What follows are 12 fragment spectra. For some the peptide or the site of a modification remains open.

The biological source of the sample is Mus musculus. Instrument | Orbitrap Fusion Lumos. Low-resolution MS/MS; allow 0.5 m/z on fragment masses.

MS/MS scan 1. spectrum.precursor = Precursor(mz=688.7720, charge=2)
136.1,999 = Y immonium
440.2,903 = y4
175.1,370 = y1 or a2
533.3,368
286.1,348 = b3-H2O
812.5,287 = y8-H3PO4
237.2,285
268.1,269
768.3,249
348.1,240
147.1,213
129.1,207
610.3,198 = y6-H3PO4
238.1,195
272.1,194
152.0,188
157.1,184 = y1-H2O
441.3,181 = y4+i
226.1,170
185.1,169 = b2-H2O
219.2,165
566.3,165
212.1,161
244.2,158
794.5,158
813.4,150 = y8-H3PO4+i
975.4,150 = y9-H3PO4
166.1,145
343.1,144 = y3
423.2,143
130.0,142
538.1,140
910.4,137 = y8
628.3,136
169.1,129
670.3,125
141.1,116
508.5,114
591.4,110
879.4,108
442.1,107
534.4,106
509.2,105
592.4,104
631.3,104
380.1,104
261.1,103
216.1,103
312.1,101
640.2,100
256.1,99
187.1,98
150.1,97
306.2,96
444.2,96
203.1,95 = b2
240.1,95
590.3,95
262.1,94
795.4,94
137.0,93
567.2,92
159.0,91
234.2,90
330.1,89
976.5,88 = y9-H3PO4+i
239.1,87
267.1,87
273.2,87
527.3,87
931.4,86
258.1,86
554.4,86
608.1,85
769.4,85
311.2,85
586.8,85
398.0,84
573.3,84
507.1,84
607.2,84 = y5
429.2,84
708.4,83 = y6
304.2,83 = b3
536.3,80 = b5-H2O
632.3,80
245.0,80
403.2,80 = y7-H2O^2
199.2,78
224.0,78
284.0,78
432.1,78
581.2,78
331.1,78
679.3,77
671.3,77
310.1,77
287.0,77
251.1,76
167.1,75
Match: DSTYSDTS(ph)PPAR (confidence 75%) or DSTYS(ph)DTSPPAR (confidence 10%) or DSTYSDT(ph)SPPAR (confidence 10%)
The site of the modification is ambiguous.

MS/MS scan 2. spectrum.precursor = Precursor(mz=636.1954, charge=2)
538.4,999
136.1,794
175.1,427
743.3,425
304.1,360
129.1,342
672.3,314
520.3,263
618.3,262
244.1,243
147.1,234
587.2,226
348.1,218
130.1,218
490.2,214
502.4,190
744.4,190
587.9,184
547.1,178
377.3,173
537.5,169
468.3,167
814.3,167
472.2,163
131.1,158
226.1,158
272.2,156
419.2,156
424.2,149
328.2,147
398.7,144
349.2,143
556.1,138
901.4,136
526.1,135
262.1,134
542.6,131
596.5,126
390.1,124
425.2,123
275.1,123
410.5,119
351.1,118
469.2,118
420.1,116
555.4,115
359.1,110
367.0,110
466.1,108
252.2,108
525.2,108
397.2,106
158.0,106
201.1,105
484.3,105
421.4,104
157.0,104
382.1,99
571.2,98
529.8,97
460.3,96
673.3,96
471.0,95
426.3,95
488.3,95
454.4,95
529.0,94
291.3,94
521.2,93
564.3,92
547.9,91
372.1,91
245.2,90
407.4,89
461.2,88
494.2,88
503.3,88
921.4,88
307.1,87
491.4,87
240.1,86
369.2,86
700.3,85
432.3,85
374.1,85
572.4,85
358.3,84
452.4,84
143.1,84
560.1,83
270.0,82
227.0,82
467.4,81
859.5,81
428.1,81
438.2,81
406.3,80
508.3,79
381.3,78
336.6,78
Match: none found

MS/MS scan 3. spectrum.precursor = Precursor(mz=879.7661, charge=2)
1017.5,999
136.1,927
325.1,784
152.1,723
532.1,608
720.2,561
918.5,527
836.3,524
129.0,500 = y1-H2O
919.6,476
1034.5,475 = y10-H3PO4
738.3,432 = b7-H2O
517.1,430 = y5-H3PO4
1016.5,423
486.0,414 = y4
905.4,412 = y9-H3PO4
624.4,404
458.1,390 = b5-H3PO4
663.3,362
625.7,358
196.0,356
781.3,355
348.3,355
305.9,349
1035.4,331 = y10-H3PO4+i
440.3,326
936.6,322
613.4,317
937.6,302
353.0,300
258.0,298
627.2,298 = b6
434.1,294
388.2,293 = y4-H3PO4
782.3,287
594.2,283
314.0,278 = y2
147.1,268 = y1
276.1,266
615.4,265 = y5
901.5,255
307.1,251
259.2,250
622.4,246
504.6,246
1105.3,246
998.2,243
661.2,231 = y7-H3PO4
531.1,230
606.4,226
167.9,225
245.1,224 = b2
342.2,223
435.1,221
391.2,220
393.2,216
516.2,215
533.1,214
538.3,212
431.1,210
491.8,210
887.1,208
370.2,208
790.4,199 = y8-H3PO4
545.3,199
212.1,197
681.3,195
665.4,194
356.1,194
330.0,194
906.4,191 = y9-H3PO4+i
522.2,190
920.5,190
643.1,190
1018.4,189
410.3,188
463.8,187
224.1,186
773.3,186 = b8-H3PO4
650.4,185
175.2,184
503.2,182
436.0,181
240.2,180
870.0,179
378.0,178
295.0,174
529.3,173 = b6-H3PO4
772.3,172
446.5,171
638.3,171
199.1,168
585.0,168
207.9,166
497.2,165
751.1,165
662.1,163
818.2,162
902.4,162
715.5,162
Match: DEGS(ph)SAEDESGEDGS(ph)K (confidence 70%) or DEGSS(ph)AEDESGEDGS(ph)K (confidence 25%)
The site of the modification is ambiguous.

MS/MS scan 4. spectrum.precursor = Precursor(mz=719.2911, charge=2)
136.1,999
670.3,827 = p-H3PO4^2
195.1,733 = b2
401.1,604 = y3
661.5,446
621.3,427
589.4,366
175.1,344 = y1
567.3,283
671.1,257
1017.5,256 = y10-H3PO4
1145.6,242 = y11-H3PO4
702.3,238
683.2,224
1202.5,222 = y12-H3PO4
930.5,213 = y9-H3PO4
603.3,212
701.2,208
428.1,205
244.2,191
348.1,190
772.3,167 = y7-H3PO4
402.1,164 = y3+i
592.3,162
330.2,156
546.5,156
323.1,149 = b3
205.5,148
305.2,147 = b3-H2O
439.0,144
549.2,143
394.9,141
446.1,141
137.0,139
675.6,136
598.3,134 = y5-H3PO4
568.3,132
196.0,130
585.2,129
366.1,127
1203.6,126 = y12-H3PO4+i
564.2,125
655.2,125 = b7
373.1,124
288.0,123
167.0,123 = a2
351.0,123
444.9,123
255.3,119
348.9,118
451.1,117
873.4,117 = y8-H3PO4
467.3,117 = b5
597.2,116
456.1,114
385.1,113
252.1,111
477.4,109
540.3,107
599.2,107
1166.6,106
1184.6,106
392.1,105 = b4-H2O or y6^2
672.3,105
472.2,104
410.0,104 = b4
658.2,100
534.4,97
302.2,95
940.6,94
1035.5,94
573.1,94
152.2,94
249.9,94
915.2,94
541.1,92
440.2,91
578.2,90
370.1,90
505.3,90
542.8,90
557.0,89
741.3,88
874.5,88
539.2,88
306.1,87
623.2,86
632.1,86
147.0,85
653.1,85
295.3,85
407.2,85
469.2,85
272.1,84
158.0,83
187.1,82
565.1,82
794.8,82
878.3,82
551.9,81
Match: HGQSGTSSQS(ph)PER (confidence 40%) or HGQSGTSS(ph)QSPER (confidence 40%) or HGQSGTS(ph)SQSPER (confidence 20%)
The site of the modification is ambiguous.

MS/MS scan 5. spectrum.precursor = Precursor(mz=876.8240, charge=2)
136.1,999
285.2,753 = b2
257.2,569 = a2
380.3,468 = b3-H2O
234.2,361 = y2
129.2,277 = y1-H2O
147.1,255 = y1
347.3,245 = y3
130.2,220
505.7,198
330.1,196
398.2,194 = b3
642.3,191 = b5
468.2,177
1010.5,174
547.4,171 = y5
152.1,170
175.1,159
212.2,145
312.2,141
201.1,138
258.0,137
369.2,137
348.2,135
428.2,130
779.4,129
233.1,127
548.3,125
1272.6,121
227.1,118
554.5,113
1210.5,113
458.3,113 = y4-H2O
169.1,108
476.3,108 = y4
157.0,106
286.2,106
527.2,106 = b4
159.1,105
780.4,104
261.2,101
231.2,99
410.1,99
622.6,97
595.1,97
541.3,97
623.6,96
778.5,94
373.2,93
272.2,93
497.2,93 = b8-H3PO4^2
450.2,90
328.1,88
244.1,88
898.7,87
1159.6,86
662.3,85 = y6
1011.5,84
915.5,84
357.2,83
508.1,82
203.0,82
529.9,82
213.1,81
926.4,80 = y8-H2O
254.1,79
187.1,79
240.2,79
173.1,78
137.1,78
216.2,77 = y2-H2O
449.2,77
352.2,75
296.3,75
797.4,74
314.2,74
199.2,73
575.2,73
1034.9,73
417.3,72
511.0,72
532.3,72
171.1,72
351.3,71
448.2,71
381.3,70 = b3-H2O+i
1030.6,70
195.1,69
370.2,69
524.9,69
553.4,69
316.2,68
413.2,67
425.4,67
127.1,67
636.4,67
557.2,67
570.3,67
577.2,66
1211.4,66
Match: HFLEDS(ph)S(ph)DDAELSK (confidence 99%)
Error: +0.3 ppm

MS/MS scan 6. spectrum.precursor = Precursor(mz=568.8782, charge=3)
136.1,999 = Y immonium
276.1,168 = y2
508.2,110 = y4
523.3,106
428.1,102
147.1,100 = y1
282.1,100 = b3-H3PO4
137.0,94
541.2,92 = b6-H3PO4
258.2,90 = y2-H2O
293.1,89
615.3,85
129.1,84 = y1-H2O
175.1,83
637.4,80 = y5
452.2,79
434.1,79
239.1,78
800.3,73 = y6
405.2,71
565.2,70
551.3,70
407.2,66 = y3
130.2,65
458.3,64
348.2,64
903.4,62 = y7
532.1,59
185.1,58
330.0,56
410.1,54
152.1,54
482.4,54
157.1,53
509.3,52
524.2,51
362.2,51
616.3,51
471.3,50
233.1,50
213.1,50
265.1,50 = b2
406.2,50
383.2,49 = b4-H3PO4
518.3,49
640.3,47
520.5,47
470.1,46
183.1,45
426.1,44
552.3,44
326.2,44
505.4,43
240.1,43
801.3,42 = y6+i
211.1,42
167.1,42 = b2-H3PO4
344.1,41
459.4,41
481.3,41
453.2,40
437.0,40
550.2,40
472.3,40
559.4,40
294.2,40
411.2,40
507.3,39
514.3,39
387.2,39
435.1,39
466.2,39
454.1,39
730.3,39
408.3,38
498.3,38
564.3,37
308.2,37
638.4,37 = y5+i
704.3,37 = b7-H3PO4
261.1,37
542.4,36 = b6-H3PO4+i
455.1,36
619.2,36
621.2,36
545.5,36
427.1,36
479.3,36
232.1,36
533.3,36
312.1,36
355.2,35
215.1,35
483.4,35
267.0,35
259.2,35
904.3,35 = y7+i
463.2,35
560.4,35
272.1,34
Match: S(ph)PDTSAYCYETMEK (confidence 95%)
Error: +1.9 ppm

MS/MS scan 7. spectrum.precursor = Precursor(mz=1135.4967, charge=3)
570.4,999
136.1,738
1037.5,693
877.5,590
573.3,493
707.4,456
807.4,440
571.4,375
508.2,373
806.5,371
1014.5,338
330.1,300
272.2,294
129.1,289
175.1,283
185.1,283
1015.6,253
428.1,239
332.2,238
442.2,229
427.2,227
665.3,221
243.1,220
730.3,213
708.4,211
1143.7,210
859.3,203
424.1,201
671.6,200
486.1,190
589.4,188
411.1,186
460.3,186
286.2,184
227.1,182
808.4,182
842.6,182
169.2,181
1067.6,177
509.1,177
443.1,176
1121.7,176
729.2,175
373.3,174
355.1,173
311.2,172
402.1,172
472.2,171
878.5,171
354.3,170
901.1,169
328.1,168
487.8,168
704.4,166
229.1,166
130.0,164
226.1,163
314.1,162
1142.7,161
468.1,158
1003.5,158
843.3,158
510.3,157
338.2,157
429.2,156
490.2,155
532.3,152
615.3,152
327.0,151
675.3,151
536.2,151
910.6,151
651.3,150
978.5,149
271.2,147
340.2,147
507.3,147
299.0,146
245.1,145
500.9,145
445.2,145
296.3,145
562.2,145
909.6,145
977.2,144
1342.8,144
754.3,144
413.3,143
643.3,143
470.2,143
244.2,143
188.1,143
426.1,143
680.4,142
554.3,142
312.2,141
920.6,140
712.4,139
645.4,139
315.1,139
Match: unknown

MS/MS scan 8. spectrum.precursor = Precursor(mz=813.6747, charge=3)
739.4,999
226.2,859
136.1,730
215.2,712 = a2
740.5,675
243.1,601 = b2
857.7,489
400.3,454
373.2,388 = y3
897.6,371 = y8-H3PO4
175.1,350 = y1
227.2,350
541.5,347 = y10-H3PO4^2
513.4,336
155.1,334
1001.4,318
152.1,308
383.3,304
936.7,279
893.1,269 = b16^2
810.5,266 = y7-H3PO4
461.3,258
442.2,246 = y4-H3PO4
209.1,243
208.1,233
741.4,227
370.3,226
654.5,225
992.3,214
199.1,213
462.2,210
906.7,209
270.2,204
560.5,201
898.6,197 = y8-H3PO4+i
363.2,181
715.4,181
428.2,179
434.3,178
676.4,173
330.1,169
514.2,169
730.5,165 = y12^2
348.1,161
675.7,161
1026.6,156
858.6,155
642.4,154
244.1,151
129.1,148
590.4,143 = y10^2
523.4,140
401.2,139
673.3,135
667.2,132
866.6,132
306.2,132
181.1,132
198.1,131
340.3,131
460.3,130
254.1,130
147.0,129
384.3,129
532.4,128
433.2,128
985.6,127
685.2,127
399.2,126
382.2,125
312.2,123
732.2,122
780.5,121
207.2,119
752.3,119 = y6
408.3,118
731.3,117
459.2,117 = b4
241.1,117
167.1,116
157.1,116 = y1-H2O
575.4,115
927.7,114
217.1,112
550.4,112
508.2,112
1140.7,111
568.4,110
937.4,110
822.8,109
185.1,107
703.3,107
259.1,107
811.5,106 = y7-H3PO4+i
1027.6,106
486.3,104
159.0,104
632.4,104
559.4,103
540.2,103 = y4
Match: LEESASFESLS(ph)PSSRPDS(ph)PTR (confidence 40%) or LEESAS(ph)FESLSPSSRPDS(ph)PTR (confidence 30%) or LEES(ph)ASFESLSPSSRPDS(ph)PTR (confidence 10%)
The site of the modification is ambiguous.

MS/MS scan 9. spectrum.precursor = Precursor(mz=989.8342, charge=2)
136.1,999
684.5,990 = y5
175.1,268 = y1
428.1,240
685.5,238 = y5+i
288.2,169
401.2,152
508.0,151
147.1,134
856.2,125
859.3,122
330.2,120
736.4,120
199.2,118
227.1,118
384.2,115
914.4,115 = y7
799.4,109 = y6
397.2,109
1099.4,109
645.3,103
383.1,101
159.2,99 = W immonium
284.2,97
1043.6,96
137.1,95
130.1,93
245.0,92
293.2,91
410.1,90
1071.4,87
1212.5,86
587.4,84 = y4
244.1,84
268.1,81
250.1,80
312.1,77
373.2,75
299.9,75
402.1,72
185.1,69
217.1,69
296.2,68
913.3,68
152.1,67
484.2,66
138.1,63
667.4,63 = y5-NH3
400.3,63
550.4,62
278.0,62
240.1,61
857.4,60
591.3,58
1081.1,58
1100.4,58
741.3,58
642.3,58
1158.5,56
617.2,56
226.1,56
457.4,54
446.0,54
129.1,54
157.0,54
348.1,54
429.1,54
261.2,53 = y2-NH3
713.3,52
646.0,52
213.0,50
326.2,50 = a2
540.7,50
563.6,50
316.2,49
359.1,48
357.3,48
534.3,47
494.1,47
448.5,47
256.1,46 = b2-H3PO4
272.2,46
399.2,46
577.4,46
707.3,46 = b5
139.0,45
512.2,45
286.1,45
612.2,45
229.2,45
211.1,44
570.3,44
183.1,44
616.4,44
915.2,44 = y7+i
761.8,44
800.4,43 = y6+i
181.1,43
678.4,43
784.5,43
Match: S(ph)WS(ph)GENEIDDPKT(ph)CR at M+2 (confidence 99%)

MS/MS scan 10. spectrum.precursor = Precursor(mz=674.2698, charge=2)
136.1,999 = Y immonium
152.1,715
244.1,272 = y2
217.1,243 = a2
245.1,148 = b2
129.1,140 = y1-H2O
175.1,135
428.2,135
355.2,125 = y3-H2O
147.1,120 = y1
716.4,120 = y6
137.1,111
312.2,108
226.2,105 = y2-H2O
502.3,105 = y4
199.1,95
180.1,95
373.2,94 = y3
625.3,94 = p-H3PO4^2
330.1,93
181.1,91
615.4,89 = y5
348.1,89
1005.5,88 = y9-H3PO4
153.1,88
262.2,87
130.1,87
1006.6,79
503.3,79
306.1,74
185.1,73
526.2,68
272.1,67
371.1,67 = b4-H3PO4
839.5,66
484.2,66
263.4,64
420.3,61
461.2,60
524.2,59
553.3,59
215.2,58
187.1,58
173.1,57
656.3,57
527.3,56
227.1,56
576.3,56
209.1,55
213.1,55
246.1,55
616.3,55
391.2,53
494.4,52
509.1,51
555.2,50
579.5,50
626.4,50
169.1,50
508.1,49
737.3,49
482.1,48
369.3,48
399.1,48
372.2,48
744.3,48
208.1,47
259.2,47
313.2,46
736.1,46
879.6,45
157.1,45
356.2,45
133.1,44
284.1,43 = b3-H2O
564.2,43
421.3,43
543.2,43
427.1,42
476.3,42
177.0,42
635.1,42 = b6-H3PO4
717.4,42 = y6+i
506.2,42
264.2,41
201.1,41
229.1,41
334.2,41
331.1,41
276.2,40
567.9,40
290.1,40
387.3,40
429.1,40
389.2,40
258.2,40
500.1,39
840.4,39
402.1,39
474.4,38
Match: DEGS(ph)YTLEEPK (confidence 98%)
Error: -2.1 ppm

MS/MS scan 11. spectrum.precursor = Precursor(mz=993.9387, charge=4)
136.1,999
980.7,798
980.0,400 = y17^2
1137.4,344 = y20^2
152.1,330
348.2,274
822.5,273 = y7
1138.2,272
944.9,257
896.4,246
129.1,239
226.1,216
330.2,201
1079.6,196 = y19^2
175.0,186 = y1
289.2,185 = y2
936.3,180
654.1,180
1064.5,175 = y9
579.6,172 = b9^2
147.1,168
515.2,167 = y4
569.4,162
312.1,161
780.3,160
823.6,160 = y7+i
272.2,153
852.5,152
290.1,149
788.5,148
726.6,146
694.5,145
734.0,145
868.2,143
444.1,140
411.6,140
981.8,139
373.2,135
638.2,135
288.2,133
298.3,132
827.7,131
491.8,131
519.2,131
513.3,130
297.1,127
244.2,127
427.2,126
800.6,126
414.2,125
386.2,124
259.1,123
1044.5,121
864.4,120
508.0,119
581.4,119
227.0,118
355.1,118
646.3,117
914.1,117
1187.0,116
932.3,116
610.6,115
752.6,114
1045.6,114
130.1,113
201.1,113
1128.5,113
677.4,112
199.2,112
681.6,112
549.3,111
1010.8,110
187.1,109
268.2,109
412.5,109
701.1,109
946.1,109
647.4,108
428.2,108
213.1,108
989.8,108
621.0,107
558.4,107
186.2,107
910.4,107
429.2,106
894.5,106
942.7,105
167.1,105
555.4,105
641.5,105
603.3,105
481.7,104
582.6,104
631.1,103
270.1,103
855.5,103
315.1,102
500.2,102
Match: SKKS(ph)PS(ph)S(ph)ESEAENVDAQPQSTVRPEEIPPIPENR (confidence 20%) or SKKS(ph)PSS(ph)ES(ph)EAENVDAQPQSTVRPEEIPPIPENR (confidence 15%) or SKKS(ph)PS(ph)SES(ph)EAENVDAQPQSTVRPEEIPPIPENR (confidence 15%) or S(ph)KKS(ph)PSS(ph)ESEAENVDAQPQSTVRPEEIPPIPENR (confidence 10%)
The site of the modification is ambiguous.

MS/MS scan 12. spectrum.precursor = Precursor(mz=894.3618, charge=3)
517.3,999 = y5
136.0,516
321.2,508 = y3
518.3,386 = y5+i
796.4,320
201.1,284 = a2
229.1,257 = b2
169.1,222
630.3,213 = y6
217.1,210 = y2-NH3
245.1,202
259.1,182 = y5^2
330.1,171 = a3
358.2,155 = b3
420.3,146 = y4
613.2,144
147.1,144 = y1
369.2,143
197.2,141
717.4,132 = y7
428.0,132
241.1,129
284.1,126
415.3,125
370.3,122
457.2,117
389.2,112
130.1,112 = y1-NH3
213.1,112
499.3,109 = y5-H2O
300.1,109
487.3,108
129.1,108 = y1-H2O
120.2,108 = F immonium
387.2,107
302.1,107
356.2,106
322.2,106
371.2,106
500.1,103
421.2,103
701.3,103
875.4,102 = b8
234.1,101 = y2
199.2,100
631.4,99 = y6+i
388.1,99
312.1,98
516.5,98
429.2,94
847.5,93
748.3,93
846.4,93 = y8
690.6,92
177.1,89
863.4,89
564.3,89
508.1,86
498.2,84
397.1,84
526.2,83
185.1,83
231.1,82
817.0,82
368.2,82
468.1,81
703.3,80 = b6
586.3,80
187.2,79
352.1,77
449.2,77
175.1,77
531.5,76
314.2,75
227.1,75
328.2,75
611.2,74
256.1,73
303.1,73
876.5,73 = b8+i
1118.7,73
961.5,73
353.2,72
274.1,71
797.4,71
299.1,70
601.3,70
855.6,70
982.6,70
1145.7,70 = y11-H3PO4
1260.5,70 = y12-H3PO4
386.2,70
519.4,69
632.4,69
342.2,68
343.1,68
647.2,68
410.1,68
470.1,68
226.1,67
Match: VEEEDTGDPFGFDS(ph)DDESLPVSSK (confidence 95%)
Error: +1.7 ppm